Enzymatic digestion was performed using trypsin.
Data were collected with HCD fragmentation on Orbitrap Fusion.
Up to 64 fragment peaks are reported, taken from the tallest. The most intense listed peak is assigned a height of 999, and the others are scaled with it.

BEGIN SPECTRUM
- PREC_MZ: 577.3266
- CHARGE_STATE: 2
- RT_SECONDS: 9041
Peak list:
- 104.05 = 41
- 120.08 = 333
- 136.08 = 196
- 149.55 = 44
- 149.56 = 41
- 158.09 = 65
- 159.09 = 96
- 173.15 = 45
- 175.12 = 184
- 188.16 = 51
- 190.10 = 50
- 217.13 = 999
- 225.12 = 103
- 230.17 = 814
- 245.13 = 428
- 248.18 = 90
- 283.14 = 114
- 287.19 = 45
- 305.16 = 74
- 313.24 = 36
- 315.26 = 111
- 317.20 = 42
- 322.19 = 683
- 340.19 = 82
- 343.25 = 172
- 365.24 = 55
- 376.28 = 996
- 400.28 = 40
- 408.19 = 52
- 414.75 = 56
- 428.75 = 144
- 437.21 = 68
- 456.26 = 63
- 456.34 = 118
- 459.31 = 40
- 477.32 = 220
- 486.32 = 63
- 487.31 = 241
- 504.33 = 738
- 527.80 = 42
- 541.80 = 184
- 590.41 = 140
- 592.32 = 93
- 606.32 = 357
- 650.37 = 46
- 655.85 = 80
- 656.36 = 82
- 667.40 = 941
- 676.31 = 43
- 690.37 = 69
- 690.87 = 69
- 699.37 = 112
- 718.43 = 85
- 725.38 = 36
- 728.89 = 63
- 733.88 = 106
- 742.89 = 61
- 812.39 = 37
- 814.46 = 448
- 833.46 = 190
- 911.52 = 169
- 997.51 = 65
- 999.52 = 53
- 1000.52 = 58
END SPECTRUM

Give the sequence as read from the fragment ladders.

Precursor record: m/z 577.3266 | charge 2+ | neutral mass 1152.639 Da.

The y ions, taken from the C-terminus, build up from water plus a proton (19.018):
y1 376.28: +357.26 = K(+229.16)
y2 504.33: +128.05 = Q
y3 667.40: +163.07 = Y
y4 814.46: +147.06 = F
y5 911.52: +97.06 = P
The whole peptide (MH+) lies 242.13 above the last y ion, matching a gap that could be E + L/I

Reading, N- to C-terminus: {242.13}PFYQK[+229.1629] (unresolved stretches are given as masses).

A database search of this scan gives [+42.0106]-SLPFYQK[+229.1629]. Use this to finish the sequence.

The gap of 242.13 is [+42.0106]-SL, calculated 242.127.
Total: 1152.638 Da calculated, 1152.639 Da from the precursor.

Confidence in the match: high, 99%
What each peak is:
y1	376.28
y3	667.40
intact tag	230.17
y2	504.33
y4	814.46
Imm-F	120.08
y2-NH3	487.31
Imm-Y	136.08
y5	911.52
b2-H2O	225.12
b3	340.19
y5^2	456.26
y2-H2O	486.32
internal PFY	408.19
y3-NH3	650.37